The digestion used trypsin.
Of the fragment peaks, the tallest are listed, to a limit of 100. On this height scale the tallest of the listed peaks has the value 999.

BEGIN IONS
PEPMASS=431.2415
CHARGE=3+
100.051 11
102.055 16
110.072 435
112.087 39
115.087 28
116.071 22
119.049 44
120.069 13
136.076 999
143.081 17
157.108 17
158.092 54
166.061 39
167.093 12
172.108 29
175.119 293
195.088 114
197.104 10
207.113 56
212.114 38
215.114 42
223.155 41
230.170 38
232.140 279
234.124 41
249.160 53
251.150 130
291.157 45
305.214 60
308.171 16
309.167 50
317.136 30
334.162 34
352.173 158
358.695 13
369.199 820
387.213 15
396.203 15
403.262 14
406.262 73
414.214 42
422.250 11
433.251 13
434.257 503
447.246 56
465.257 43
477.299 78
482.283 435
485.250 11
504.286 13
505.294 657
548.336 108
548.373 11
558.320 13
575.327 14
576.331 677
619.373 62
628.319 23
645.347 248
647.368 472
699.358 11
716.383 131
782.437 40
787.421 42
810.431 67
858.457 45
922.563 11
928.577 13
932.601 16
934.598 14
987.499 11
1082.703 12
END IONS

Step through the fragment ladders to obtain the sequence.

The precursor at m/z 431.2415 with charge 3+ has a neutral mass of 1290.703 Da.

y ladder, starting at 19.018 for water plus a proton, read from the C-terminus:
y1 175.119: +156.101 = R
y2 232.140: +57.021 = G
y3 369.199: +137.059 = H
y4 482.283: +113.084 = L/I
y5 645.347: +163.064 = Y
y6 716.383: +71.036 = A
y7 787.421: +71.038 = A
y8 858.457: +71.036 = A
What remains between the final y ion and the whole peptide (MH+)? 433.25 = E with the terminal +304.21

The b ions, taken from the N-terminus, build up from a proton (1.007):
b1 434.257: +433.250 = E with the terminal +304.21
b2 505.294: +71.037 = A
b3 576.331: +71.037 = A
b4 647.368: +71.037 = A
b5 810.431: +163.063 = Y

Record: peptide (+304.21)-EAAAYLHGR, matched; mass 1290.701 Da, calculated. Note that the steps do not separate L from I.

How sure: firm
Explained peaks: immonium Y (136.076) | y3 (369.199) | b3 (576.331) | b2 (505.294) | b1 (434.257) | b4 (647.368) | y4 (482.283) | immonium H (110.072) | y1 (175.119) | y2 (232.140) | y5 (645.347) | y3-NH3 (352.173) | y6 (716.383) | internal LH (251.150) | internal HG (195.088) | a3 (548.336) | a2 (477.299) | a1 (406.262) | b5 (810.431) | a4 (619.373) | whole tag (305.214) | y1-NH3 (158.092) | y8 (858.457) | y4-NH3 (465.257) | y2-NH3 (215.114) | y7 (787.421) | internal YLH (414.214) | internal LH-CO (223.155) | a5 (782.437) | immonium R-NH3 (112.087) | internal AA-CO (115.087) | y5-NH3 (628.319) | internal AA (143.081) | y1-H2O (157.108) | internal LHG (308.171) | immonium E (102.055) | b3-H2O (558.320) | y6++ (358.695) | internal HG-CO (167.093) | y6-NH3 (699.358) | internal AYLH (485.250)